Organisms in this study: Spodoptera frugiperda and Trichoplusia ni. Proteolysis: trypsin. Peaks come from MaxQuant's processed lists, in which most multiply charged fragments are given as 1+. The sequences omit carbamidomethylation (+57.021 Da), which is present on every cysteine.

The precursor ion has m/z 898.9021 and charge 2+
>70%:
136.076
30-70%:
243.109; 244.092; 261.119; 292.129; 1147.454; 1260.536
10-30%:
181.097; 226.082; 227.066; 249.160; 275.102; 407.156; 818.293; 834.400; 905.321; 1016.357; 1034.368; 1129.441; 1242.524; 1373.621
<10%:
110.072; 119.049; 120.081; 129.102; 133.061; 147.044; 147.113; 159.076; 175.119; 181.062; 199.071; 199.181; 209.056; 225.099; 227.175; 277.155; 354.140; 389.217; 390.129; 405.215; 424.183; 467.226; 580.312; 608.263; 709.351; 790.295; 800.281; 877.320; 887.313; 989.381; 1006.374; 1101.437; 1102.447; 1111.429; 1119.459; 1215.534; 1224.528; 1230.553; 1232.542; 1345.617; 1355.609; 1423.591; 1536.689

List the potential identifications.
GTDDYEHSELLLYQN
Match confidence: very strong

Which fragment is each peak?
y1 (133.061), y2 (261.119), y3 (424.183), b2 (159.076), b7 (818.293), b8 (905.321), b9 (1034.368), b10 (1147.454), b11 (1260.536), b12 (1373.621), b13 (1536.689), y2-H2O (243.109), y2-NH3 (244.092), y3-NH3 (407.156), b7-H2O (800.281), b8-H2O (887.313), b9-H2O (1016.357), b10-H2O (1129.441), b11-H2O (1242.524), b12-H2O (1355.609), a7 (790.295), a9 (1006.374), a10 (1119.459), a11 (1232.542), LL-CO internal (199.181), HS internal (225.099), LL internal (227.175), LY-CO internal (249.160), LY internal (277.155), YQ internal (292.129), EHS internal (354.140), LYQ internal (405.215), HSEL internal (467.226), imm. H (110.072), imm. Y (136.076)